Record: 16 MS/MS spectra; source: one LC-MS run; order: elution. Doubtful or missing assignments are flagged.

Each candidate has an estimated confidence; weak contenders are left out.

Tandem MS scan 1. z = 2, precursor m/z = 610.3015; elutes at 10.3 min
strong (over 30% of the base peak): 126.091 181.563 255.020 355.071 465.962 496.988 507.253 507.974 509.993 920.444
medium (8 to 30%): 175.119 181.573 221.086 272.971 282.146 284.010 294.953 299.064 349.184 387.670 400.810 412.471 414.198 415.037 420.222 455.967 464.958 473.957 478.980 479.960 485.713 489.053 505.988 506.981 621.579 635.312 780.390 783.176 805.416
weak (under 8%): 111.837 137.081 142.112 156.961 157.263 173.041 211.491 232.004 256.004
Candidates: {"EK(ac)DK(ac)QSASSR": 0.90}
Calculated mass: 1218.5840 Da | Bonds covered: 7 of 9 | Order not shown by the fragments: E1-K2
Assignments: 126.091 -> K(ac)-NH3 immonium, 175.119 -> y1, 282.146 -> b2-H2O, 349.184 -> y3, 420.222 -> y4, 507.253 -> y5, 635.312 -> y6, 805.416 -> y7, 920.444 -> y8

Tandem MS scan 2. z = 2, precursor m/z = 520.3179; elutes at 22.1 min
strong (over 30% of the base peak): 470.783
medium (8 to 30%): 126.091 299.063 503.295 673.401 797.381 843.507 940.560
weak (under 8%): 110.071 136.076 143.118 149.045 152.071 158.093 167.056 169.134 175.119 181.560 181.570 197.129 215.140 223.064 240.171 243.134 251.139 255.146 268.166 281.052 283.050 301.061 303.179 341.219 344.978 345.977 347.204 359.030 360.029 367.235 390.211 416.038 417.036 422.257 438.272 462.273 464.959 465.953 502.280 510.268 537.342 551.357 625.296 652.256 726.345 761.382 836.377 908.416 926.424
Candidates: {"VPK(ac)K(ac)ISQR": 0.90}
Calculated mass: 1038.6186 Da | Bonds covered: 7 of 7 | Order not shown by the fragments: none
Assignments: 126.091 -> K(ac)-NH3 immonium, 143.118 -> K(ac) immonium, 158.093 -> y1-NH3, 169.134 -> a2, 175.119 -> y1, 197.129 -> b2, 240.171 -> internal-PK(ac)-CO, 268.166 -> internal-PK(ac), 303.179 -> y2, 341.219 -> internal-K(ac)K(ac), 367.235 -> b3, 390.211 -> y3, 422.257 -> y6 2+, 438.272 -> internal-PK(ac)K(ac), 462.273 -> y7-NH3 2+, 470.783 -> y7 2+, 503.295 -> y4, 537.342 -> b4, 551.357 -> internal-PK(ac)K(ac)I, 673.401 -> y5, 843.507 -> y6, 940.560 -> y7

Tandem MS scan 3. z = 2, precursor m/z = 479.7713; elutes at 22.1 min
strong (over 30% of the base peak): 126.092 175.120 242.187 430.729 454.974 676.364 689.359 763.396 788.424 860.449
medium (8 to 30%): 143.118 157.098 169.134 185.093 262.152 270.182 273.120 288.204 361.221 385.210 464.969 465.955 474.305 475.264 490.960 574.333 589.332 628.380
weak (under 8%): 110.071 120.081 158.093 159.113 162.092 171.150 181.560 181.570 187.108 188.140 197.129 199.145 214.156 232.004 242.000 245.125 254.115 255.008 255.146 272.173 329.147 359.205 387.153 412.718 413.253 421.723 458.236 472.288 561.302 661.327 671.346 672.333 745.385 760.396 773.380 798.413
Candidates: {"K(ac)VDVNVSR": 0.99}
Calculated mass: 957.5243 Da | Bonds covered: 7 of 7 | Order not shown by the fragments: none
Assignments: 126.092 -> K(ac)-NH3 immonium, 143.118 -> a1, 158.093 -> y1-NH3, 175.120 -> y1, 242.187 -> a2, 245.125 -> y2-NH3, 262.152 -> y2, 270.182 -> b2, 329.147 -> internal-DVN, 361.221 -> y3, 385.210 -> b3, 458.236 -> y4-NH3, 475.264 -> y4, 574.333 -> y5, 671.346 -> y6-H2O, 672.333 -> y6-NH3, 689.359 -> y6, 788.424 -> y7

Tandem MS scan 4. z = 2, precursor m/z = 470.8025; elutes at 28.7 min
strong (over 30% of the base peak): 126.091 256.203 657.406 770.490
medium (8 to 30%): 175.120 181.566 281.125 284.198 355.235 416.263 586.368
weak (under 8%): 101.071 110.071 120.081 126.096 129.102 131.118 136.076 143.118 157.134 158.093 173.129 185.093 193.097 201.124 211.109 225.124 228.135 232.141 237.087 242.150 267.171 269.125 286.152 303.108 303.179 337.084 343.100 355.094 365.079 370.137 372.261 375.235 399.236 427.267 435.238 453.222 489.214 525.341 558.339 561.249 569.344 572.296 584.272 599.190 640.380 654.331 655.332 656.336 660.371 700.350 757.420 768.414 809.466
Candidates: {"K(ac)LAK(ac)LQR": 0.90}
Calculated mass: 939.5866 Da | Bonds covered: 6 of 6 | Order not shown by the fragments: none
Assignments: 101.071 -> Q immonium, 126.091 -> K(ac)-NH3 immonium, 143.118 -> a1, 158.093 -> y1-NH3, 175.120 -> y1, 242.150 -> internal-AK(ac), 256.203 -> a2, 267.171 -> b2-NH3, 284.198 -> b2, 286.152 -> y2-NH3, 303.179 -> y2, 355.235 -> b3, 375.235 -> b6-NH3 2+, 399.236 -> y3-NH3, 416.263 -> y3, 525.341 -> b4, 569.344 -> y4-NH3, 586.368 -> y4, 640.380 -> y5-NH3, 657.406 -> y5, 770.490 -> y6

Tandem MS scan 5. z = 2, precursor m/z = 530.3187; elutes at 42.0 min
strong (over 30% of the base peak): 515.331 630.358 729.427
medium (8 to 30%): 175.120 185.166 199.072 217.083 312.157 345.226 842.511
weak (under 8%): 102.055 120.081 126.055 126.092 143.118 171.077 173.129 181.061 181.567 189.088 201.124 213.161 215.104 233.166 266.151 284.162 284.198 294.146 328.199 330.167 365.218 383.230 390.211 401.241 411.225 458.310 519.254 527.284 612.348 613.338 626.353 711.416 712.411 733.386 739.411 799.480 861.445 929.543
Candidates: {"FIGNK(ac)LK(ac)R": 0.30}
Assignments: 120.081 -> F immonium, 126.092 -> K(ac)-NH3 immonium, 143.118 -> K(ac) immonium, 175.120 -> y1, 233.166 -> a2, 328.199 -> y2-NH3, 345.226 -> y2, 458.310 -> y3, 799.480 -> y6

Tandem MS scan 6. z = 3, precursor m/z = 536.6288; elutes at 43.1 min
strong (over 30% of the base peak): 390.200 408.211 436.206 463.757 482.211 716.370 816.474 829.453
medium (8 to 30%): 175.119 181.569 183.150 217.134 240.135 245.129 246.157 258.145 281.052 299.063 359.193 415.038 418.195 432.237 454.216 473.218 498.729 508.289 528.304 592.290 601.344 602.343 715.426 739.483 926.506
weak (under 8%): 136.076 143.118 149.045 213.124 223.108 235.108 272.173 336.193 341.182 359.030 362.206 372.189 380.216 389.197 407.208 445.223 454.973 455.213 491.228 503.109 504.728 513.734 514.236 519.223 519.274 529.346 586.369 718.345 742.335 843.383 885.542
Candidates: {"DFQGHNK(ac)PIK(ac)ALR": 0.30}
Assignments: 143.118 -> K(ac) immonium, 175.119 -> y1, 235.108 -> a2, 529.346 -> y4, 739.483 -> y6

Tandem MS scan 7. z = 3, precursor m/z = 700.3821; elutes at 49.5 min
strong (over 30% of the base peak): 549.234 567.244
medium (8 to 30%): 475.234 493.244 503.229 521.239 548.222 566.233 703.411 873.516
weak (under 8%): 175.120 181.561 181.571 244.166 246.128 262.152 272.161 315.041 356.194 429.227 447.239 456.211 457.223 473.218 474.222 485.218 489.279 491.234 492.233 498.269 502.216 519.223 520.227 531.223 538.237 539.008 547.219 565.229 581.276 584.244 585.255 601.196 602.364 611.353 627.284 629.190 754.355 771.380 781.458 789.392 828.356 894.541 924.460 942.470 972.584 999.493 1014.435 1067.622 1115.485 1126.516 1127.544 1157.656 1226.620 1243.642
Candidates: {"EQLHTYK(ac)GQVK(ac)TLNLSR": 0.40}
Assignments: 175.120 -> y1, 262.152 -> y2, 489.279 -> y4, 602.364 -> y5, 703.411 -> y6, 754.355 -> b6-H2O, 873.516 -> y7, 924.460 -> b7-H2O, 942.470 -> b7, 972.584 -> y8, 999.493 -> b8, 1127.544 -> b9, 1157.656 -> y10, 1226.620 -> b10

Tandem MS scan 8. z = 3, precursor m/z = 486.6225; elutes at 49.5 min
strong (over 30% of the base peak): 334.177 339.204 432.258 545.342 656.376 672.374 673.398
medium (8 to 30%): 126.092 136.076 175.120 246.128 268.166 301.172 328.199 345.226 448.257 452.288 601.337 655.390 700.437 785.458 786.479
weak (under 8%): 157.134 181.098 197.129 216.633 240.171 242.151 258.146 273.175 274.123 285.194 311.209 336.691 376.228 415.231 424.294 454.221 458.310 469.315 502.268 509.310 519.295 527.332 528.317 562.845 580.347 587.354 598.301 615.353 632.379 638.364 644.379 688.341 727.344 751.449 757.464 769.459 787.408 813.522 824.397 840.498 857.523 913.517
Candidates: {"YK(ac)PK(ac)ALQLSK(ac)R": 0.60, "(ac)-YKPK(ac)ALQLSK(ac)R": 0.15}
Assignments, assuming the first: 126.092 -> K(ac)-NH3 immonium, 136.076 -> Y immonium, 175.120 -> y1, 216.633 -> y3 2+, 240.171 -> internal-K(ac)P-CO, 242.151 -> internal-K(ac)A, 258.146 -> internal-SK(ac), 268.166 -> internal-K(ac)P, 273.175 -> y4 2+, 301.172 -> b4 2+, 328.199 -> y2-NH3, 334.177 -> b2, 336.691 -> b5 2+, 339.204 -> internal-PK(ac)A, 345.226 -> y2, 415.231 -> y3-NH3, 432.258 -> y3, 448.257 -> b7-H2O 2+, 452.288 -> internal-PK(ac)AL, 509.310 -> internal-K(ac)PK(ac)A, 527.332 -> y4-H2O, 528.317 -> y4-NH3, 545.342 -> y4, 562.845 -> y9 2+, 580.347 -> internal-PK(ac)ALQ, 601.337 -> b4, 644.379 -> a5, 655.390 -> y5-H2O, 656.376 -> y5-NH3, 672.374 -> b5, 673.398 -> y5, 757.464 -> a6, 769.459 -> y6-NH3, 785.458 -> b6, 786.479 -> y6, 840.498 -> y7-NH3, 857.523 -> y7, 913.517 -> b7

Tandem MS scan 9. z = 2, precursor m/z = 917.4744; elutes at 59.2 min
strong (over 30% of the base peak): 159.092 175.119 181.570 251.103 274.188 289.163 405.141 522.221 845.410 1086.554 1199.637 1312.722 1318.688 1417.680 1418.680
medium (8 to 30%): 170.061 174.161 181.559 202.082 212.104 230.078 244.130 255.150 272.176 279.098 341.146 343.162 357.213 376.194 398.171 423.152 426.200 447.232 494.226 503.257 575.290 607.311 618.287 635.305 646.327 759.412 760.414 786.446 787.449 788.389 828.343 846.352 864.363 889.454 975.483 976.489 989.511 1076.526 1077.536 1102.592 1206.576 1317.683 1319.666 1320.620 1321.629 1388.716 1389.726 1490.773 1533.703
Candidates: {"DYSGVIIK(ac)AGK(ac)DVDNR": 0.90}
Calculated mass: 1832.9268 Da | Bonds covered: 11 of 15 | Order not shown by the fragments: D1-Y2, S3-G4, K8-A9, V13-D14
Assignments: 175.119 -> y1, 202.082 -> internal-DN-CO, 230.078 -> internal-DN, 244.130 -> internal-SGV, 251.103 -> a2, 279.098 -> b2, 289.163 -> y2, 343.162 -> internal-GK(ac)D, 357.213 -> internal-SGVI, 405.141 -> b4-H2O, 423.152 -> b4, 494.226 -> a5, 503.257 -> y4, 522.221 -> b5, 607.311 -> a6, 618.287 -> y5, 635.305 -> b6, 788.389 -> y6, 845.410 -> y7, 1086.554 -> y9, 1199.637 -> y10, 1312.722 -> y11

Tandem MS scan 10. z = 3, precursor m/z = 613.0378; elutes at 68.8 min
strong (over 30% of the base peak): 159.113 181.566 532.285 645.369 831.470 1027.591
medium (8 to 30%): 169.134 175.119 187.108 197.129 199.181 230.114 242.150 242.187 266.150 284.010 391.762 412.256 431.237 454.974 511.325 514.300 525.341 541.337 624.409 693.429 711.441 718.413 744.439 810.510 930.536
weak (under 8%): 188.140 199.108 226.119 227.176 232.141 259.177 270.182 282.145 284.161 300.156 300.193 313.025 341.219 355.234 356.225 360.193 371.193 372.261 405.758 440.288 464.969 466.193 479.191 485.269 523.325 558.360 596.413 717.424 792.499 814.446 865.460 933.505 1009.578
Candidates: {"SVIAK(ac)K(ac)VPVSVLTQQR": 0.90}
Calculated mass: 1836.0833 Da | Bonds covered: 12 of 15 | Order not shown by the fragments: S1-V2, A4-K5
Assignments: 159.113 -> a2, 169.134 -> internal-VP-CO, 175.119 -> y1, 187.108 -> b2, 197.129 -> internal-VP, 230.114 -> internal-TQ, 242.150 -> internal-AK(ac), 242.187 -> internal-K(ac)V-CO, 266.150 -> internal-PVS-H2O, 270.182 -> internal-K(ac)V, 284.161 -> internal-PVS, 300.193 -> b3, 341.219 -> internal-K(ac)K(ac), 355.234 -> internal-IAK(ac), 356.225 -> b6 2+, 405.758 -> b7 2+, 412.256 -> internal-AK(ac)K(ac), 431.237 -> y3, 440.288 -> internal-K(ac)K(ac)V, 511.325 -> internal-AK(ac)K(ac)V, 514.300 -> y9 2+, 523.325 -> b5-H2O, 525.341 -> internal-IAK(ac)K(ac), 532.285 -> y4, 541.337 -> b5, 645.369 -> y5, 693.429 -> b6-H2O, 711.441 -> b6, 744.439 -> y6, 792.499 -> b7-H2O, 810.510 -> b7, 814.446 -> y7-NH3, 831.470 -> y7, 930.536 -> y8, 1009.578 -> y9-H2O, 1027.591 -> y9

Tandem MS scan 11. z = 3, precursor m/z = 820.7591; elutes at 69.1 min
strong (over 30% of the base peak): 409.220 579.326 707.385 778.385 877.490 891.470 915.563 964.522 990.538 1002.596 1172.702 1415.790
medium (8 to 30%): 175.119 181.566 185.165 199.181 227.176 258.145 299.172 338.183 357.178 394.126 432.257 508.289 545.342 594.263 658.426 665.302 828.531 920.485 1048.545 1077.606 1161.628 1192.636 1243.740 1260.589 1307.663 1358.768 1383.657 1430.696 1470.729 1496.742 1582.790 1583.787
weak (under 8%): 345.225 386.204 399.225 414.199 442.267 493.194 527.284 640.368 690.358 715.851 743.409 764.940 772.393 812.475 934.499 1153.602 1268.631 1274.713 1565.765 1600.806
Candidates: {"DNGK(ac)HALIVYDDLSK(ac)QAVAYR": 0.90}
Calculated mass: 2459.2445 Da | Bonds covered: 16 of 20 | Order not shown by the fragments: D1-H5
Assignments: 175.119 -> y1, 199.181 -> internal-LI-CO, 227.176 -> internal-LI, 258.145 -> internal-SK(ac), 299.172 -> internal-K(ac)Q, 338.183 -> y2, 386.204 -> internal-SK(ac)Q, 394.126 -> internal-YDD, 409.220 -> y3, 493.194 -> internal-VYDD, 508.289 -> y4, 579.326 -> y5, 594.263 -> b5, 665.302 -> b6, 690.358 -> y6-NH3, 707.385 -> y6, 778.385 -> b7, 877.490 -> y7, 891.470 -> b8, 964.522 -> y8, 990.538 -> b9, 1077.606 -> y9, 1153.602 -> b10, 1192.636 -> y10, 1268.631 -> b11, 1307.663 -> y11, 1383.657 -> b12, 1470.729 -> y12, 1496.742 -> b13, 1565.765 -> b14-H2O, 1583.787 -> b14

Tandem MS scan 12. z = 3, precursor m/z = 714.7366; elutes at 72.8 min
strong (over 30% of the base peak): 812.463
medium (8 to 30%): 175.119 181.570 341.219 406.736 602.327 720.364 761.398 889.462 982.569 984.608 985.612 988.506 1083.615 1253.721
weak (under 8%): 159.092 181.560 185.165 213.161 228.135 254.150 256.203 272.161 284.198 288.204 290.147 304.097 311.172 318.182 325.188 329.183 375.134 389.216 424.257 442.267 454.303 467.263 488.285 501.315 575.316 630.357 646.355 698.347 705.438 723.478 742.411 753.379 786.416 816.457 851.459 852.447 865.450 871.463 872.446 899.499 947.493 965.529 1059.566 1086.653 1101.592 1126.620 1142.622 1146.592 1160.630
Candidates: {"GIK(ac)LSNSFK(ac)TK(ac)PLNVVDR": 0.85}
Calculated mass: 2141.1845 Da | Bonds covered: 12 of 17 | Order not shown by the fragments: G1-K3, S5-S7, P12-L13
Assignments: 175.119 -> y1, 228.135 -> internal-LN, 254.150 -> internal-K(ac)T-H2O, 256.203 -> internal-IK(ac)-CO, 272.161 -> internal-K(ac)T, 284.198 -> internal-IK(ac), 290.147 -> y2, 318.182 -> internal-FK(ac), 325.188 -> internal-PLN, 341.219 -> b3, 389.216 -> y3, 406.736 -> y7 2+, 424.257 -> internal-PLNV, 442.267 -> internal-K(ac)TK(ac), 454.303 -> b4, 488.285 -> y4, 602.327 -> y5, 742.411 -> b7, 812.463 -> y7, 871.463 -> b8-H2O, 872.446 -> b8-NH3, 982.569 -> y8, 1083.615 -> y9, 1142.622 -> b10-H2O, 1160.630 -> b10, 1253.721 -> y10

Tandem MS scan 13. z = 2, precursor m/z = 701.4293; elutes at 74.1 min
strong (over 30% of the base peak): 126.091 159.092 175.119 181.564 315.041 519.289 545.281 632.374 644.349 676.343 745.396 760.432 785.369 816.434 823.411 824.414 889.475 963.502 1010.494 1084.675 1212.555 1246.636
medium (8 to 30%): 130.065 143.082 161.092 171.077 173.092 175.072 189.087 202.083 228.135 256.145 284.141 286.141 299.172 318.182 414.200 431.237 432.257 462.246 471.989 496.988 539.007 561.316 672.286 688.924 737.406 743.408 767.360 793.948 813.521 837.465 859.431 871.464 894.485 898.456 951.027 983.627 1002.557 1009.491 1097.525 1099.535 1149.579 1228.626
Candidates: {"FK(ac)TK(ac)ILEVAIR": 0.40}
Assignments: 126.091 -> K(ac)-NH3 immonium, 175.119 -> y1, 318.182 -> b2, 813.521 -> y7, 983.627 -> y8, 1084.675 -> y9

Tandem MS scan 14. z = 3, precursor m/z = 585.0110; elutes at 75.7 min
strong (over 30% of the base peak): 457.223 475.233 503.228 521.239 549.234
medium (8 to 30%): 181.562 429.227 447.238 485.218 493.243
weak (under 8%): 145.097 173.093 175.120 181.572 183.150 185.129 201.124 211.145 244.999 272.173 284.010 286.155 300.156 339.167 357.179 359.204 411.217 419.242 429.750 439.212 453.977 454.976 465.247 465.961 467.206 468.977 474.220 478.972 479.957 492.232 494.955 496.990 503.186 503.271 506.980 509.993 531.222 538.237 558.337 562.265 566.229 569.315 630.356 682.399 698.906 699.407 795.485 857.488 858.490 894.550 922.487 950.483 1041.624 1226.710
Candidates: {"TAALK(ac)NAFVLLSK(ac)HR": 0.40}
Assignments: 145.097 -> a2, 173.093 -> b2, 175.120 -> y1, 569.315 -> y4, 682.399 -> y5, 698.906 -> y11 2+, 699.407 -> y11 2+ isotope, 795.485 -> y6, 894.550 -> y7, 1041.624 -> y8, 1226.710 -> y10

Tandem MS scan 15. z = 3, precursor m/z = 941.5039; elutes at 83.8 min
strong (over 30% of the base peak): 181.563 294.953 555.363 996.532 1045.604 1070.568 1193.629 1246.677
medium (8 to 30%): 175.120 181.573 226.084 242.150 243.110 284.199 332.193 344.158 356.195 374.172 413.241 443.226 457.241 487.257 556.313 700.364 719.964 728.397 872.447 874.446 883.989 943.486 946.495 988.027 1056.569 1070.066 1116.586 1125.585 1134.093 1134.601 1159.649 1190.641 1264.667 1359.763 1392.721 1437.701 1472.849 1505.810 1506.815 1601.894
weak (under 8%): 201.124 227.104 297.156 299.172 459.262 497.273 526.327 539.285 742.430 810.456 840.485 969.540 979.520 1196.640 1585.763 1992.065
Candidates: {"VTNQLQFPEFLLQAHSEK(ac)DPLK(ac)R": 0.85}
Calculated mass: 2821.4763 Da | Bonds covered: 13 of 22 | Order not shown by the fragments: V1-T2, N3-Q4, P8-L11, E17-D19, P20-K22
Assignments: 175.120 -> y1, 201.124 -> b2, 227.104 -> internal-PE, 242.150 -> internal-QL, 243.110 -> internal-NQ, 284.199 -> internal-LK(ac), 297.156 -> b3-H2O, 344.158 -> internal-TNQ, 356.195 -> internal-NQL, 374.172 -> internal-FPE, 443.226 -> b4, 457.241 -> internal-TNQL, 487.257 -> internal-PEFL, 539.285 -> b5-NH3, 555.363 -> y4, 556.313 -> b5, 728.397 -> internal-PEFLLQ, 969.540 -> y7, 988.027 -> y16-NH3 2+, 996.532 -> y16 2+, 1056.569 -> y8, 1070.066 -> y17 2+, 1070.568 -> y17 2+ isotope, 1134.093 -> y18 2+, 1134.601 -> y18 2+ isotope, 1190.641 -> y19 2+, 1193.629 -> y9, 1264.667 -> y10, 1392.721 -> y11, 1505.810 -> y12, 1992.065 -> y16

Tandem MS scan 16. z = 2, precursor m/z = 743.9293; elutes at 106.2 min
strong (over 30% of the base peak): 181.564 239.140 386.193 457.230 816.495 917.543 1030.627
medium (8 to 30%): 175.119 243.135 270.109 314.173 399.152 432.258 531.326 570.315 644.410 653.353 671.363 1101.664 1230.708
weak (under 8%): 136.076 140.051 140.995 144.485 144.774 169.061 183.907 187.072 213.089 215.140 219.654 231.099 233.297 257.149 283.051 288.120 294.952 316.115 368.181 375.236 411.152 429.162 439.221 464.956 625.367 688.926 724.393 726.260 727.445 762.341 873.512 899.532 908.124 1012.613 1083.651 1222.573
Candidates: {"(ac)-TLEAITATLVGTVR": 0.90}
Calculated mass: 1485.8403 Da | Bonds covered: 10 of 13 | Order not shown by the fragments: T1-L2, A7-T8, T12-V13
Assignments: 175.119 -> y1, 215.140 -> internal-IT, 239.140 -> b2-H2O, 243.135 -> internal-LE, 257.149 -> b2, 314.173 -> internal-LEA, 368.181 -> b3-H2O, 375.236 -> y3, 386.193 -> b3, 432.258 -> y4, 439.221 -> b4-H2O, 457.230 -> b4, 531.326 -> y5, 570.315 -> b5, 644.410 -> y6, 653.353 -> b6-H2O, 671.363 -> b6, 724.393 -> b7-H2O, 727.445 -> y7-H2O, 816.495 -> y8, 899.532 -> y9-H2O, 917.543 -> y9, 1012.613 -> y10-H2O, 1030.627 -> y10, 1083.651 -> y11-H2O, 1101.664 -> y11, 1230.708 -> y12

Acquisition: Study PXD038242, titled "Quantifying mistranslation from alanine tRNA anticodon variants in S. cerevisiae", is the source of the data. Source species: Saccharomyces cerevisiae. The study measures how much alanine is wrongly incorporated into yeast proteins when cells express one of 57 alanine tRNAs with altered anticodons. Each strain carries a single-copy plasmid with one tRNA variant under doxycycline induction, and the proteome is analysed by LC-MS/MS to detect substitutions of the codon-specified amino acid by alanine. Protein cleavage by trypsin. Peptides were fragmented with HCD and the spectra were recorded on Orbitrap Eclipse.